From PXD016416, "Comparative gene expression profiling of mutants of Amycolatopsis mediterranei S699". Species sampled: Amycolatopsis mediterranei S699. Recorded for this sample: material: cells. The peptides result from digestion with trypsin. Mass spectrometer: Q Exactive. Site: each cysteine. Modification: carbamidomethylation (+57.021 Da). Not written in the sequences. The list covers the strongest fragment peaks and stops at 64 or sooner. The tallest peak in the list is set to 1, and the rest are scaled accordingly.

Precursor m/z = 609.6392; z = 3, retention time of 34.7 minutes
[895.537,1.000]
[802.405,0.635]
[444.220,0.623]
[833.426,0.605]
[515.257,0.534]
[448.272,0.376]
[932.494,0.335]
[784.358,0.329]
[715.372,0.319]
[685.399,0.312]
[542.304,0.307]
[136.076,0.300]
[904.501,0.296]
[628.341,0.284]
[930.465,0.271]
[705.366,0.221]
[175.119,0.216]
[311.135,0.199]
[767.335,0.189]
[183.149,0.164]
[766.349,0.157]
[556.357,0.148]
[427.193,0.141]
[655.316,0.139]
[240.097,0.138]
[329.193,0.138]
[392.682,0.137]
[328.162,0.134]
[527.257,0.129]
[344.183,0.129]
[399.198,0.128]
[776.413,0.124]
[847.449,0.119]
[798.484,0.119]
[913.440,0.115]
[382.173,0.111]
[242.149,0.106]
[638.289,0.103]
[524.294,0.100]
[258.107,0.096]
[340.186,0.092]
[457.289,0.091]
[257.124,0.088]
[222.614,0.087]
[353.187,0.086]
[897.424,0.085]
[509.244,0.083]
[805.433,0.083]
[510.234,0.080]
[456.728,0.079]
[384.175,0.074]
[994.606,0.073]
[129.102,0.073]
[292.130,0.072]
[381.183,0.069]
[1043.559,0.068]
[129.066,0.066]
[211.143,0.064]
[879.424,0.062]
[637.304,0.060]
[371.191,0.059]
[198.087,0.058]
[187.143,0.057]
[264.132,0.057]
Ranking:
* QQAAQQELQSSLAPGDR (confident)
PTMs: none; Theoretical neutral mass: 1825.8919 Da; Explained intensity: 48%
Assignments:
[895.537,1.000] <?>
[802.405,0.635] <y8>
[444.220,0.623] <y4>
[833.426,0.605] <?>
[515.257,0.534] <y5>
[448.272,0.376] <?>
[932.494,0.335] <?>
[784.358,0.329] <b7>
[715.372,0.319] <y7>
[685.399,0.312] <?>
[542.304,0.307] <?>
[136.076,0.300] <?>
[904.501,0.296] <?>
[628.341,0.284] <y6>
[930.465,0.271] <y9>
[705.366,0.221] <?>
[175.119,0.216] <y1>
[311.135,0.199] <b3-NH3>
[767.335,0.189] <b7-NH3>
[183.149,0.164] <?>
[766.349,0.157] <b7-H2O>
[556.357,0.148] <?>
[427.193,0.141] <y4-NH3>
[655.316,0.139] <b6>
[240.097,0.138] <b2-NH3>
[329.193,0.138] <?>
[392.682,0.137] <?>
[328.162,0.134] <b3>
[527.257,0.129] <b5>
[344.183,0.129] <?>
[399.198,0.128] <b4>
[776.413,0.124] <?>
[847.449,0.119] <?>
[798.484,0.119] <?>
[913.440,0.115] <y9-NH3>
[382.173,0.111] <b4-NH3>
[242.149,0.106] <int LQ>
[638.289,0.103] <b6-NH3>
[524.294,0.100] <?>
[258.107,0.096] <int QE>
[340.186,0.092] <?>
[457.289,0.091] <?>
[257.124,0.088] <b2>
[222.614,0.087] <y4²⁺>
[353.187,0.086] <?>
[897.424,0.085] <?>
[509.244,0.083] <b5-H2O>
[805.433,0.083] <?>
[510.234,0.080] <b5-NH3>
[456.728,0.079] <y9-H2O²⁺>
[384.175,0.074] <?>
[994.606,0.073] <?>
[129.102,0.073] <?>
[292.130,0.072] <?>
[381.183,0.069] <?>
[1043.559,0.068] <?>
[129.066,0.066] <?>
[211.143,0.064] <?>
[879.424,0.062] <b8-H2O>
[637.304,0.060] <b6-H2O>
[371.191,0.059] <int QEL>
[198.087,0.058] <?>
[187.143,0.057] <?>
[264.132,0.057] <?>
Apparently also in the isolation window: RVGGATYQVPIEVKPGR [z=3] - y3 329.193, y4 457.289, b6 542.304, y5 556.357, y6 685.399, b7 705.366, y7 798.484, b8 833.426, y8 895.537, b9 932.494, y9 994.606